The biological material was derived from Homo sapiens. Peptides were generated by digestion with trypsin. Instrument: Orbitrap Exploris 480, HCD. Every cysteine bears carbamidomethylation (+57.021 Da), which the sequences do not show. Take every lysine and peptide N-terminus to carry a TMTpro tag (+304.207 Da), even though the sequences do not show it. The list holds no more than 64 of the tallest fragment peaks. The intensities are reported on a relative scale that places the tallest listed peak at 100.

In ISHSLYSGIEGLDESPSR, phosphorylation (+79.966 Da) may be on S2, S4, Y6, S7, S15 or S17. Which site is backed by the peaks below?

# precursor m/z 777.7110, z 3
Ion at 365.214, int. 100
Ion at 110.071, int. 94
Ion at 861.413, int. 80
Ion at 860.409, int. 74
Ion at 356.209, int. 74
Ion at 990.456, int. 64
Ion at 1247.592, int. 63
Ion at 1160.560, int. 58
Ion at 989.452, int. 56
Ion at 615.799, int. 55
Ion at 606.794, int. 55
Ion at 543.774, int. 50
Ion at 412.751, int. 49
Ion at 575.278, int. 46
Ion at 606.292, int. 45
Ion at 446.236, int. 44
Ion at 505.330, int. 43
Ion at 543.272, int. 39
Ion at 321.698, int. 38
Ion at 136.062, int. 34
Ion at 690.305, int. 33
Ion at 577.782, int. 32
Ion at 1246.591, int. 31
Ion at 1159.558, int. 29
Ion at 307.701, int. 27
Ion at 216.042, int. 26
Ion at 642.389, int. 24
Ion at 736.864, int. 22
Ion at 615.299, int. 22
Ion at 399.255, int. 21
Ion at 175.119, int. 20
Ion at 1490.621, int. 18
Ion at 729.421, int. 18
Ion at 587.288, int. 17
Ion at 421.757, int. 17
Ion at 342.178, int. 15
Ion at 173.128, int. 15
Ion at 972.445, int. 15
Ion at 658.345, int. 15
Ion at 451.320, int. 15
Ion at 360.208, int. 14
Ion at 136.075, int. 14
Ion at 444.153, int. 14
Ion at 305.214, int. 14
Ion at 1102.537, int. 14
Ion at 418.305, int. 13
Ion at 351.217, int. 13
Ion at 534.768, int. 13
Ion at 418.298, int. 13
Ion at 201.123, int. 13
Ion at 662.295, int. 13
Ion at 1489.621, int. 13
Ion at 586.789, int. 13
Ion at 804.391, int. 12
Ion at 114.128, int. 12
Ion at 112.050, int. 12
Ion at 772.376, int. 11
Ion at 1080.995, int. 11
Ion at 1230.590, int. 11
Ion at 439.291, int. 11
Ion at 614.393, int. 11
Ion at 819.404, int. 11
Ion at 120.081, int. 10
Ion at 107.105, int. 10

With the modification at Y6, the peptide reads ISHSLY[Phospho]SGIEGLDESPSR. Evidence: b6²⁺ at 543.272 and y12 at 1246.591. Fits Y6. Does not fit S7. b4²⁺ at 365.214, b5²⁺ at 421.757 and b4 at 729.421 can be matched with the modification on Y6, but not with it on S4. Modification at Y6 explains b3²⁺ at 321.698, b4²⁺ at 365.214 and b2 at 505.330; modification at S2 does not.

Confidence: confident, 99%
Ion assignments: {"immonium H": 110.071, "immonium Y": 136.075, "SL-CO internal": 173.128, "y1": 175.119, "SL internal": 201.123, "immonium Y(ph)": 216.042, "cleaved tag": 305.214, "b3²⁺": 321.698, "y3-NH3": 342.178, "b4-H2O²⁺": 356.209, "b4²⁺": 365.214, "b5-H2O²⁺": 412.751, "b1": 418.298, "b5²⁺": 421.757, "SLY[Phospho] internal": 444.153, "y4": 446.236, "b2": 505.330, "b6²⁺": 543.272, "b6²⁺ iso1": 543.774, "y5": 575.278, "b7-H2O²⁺": 577.782, "b7²⁺": 586.789, "b7²⁺ iso1": 587.288, "b8-H2O²⁺": 606.292, "b8-H2O²⁺ iso1": 606.794, "a3": 614.393, "b8²⁺": 615.299, "b3": 642.389, "y6": 690.305, "b4": 729.421, "y8": 860.409, "y8 iso1": 861.413, "y9": 989.452, "y9 iso1": 990.456, "y10": 1102.537, "y11": 1159.558, "y12": 1246.591, "y13": 1489.621, "y13 iso1": 1490.621}